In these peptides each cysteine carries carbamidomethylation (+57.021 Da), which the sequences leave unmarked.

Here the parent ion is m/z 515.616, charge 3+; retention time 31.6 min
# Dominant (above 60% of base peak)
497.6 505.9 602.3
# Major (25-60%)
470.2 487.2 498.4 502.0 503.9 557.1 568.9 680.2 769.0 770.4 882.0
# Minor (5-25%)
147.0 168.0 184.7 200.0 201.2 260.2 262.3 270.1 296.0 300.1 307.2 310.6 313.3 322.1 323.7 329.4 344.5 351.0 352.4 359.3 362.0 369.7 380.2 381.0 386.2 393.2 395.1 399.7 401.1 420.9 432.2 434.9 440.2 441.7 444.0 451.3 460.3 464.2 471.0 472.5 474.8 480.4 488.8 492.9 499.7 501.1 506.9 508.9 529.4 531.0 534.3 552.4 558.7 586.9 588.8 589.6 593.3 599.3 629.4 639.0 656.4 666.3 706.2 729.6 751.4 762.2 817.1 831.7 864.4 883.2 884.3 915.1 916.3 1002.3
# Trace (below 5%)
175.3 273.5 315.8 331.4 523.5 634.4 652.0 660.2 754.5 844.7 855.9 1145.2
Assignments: 175.3 -> y1+ +R, 729.6 -> y6+, 502.0 -> y9++ +ASD, 558.7 -> y10++ +N, 602.3 -> y11++ +S, 652.0 -> y12++ +V, 501.1 -> b10++, 629.4 -> b12++ +EK
First choice: ELVSNASDALEKLR
How sure: 0.90
Mods: none; Elemental formula: C65H113N19O24; Intensity explained: 14%; Bond coverage: 8 of 13; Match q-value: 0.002; Precursor neutral mass: 1543.826 Da

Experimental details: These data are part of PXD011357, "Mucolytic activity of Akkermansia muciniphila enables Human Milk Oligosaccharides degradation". The biological source of the sample is Akkermansia muciniphila ATCC BAA-835. The study asks whether Akkermansia muciniphila can grow on human milk and degrade human milk oligosaccharides using its mucin-degrading enzymes. Label-free proteomics compared cells grown in basal medium with purified mucin (15 h) against cells grown with 10% human milk (48 h), with 4 biological replicates each and each gel lane cut into three slices. Sample details: strain: Muc T (ATCC BAA-835); material: cells; genotype: wild type; medium: basal medium with 0.5% purified mucin; time: 15 h. Digestion: trypsin. The instrument in this experiment was LTQ Orbitrap; ions were fragmented by CID. Fragment masses are of low resolution, good to about 0.5 m/z.